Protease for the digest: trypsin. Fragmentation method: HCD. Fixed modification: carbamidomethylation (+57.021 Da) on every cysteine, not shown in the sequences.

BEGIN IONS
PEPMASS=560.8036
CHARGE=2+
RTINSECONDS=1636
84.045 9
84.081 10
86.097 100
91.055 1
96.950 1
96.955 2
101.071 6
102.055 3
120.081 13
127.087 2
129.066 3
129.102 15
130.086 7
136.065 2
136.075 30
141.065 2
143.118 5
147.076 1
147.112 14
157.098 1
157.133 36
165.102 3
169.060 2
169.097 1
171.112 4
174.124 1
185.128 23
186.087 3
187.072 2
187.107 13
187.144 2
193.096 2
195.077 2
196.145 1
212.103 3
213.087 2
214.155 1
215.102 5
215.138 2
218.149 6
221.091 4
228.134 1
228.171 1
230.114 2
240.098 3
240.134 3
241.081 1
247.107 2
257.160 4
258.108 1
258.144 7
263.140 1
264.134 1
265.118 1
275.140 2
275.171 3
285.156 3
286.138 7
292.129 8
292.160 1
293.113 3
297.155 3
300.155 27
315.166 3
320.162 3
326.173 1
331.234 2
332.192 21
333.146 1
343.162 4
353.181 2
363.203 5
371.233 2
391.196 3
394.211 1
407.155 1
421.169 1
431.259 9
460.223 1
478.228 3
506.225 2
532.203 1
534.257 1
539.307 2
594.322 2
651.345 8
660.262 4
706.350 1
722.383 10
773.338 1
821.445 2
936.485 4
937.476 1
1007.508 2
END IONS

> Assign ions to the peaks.
84.045 immonium Q-NH3
84.081 immonium K-NH3
86.097 immonium L/I
101.071 immonium Q
129.066 internal-AG
129.102 y1-H2O
130.086 y1-NH3
136.075 immonium Y
143.118 internal-VA-CO
147.112 y1
157.098 internal-VG
157.133 a2
171.112 internal-VA
185.128 b2
186.087 internal-GQ
187.072 internal-AD
187.107 internal-DV-CO
193.096 internal-GY-CO
215.102 internal-DV
221.091 internal-GY
228.134 internal-VAG
257.160 y2-H2O
258.144 y2-NH3
263.140 internal-YV
275.171 y2
285.156 internal-VGQ
286.138 internal-ADV
292.129 internal-AGY
300.155 b3
315.166 y3-NH3
320.162 internal-GYV
326.173 y6++
332.192 y3
343.162 internal-DVAG
353.181 y7-NH3++
391.196 internal-VAGY
431.259 y4
594.322 y5
651.345 y6
722.383 y7
821.445 y8
936.485 y9
1007.508 y10

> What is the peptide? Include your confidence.
  LADVAGYVGQK (confidence 0.99)

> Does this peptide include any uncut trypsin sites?
None.

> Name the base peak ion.
The peak at m/z 86.097 is immonium L/I: the immonium ion of leucine or isoleucine.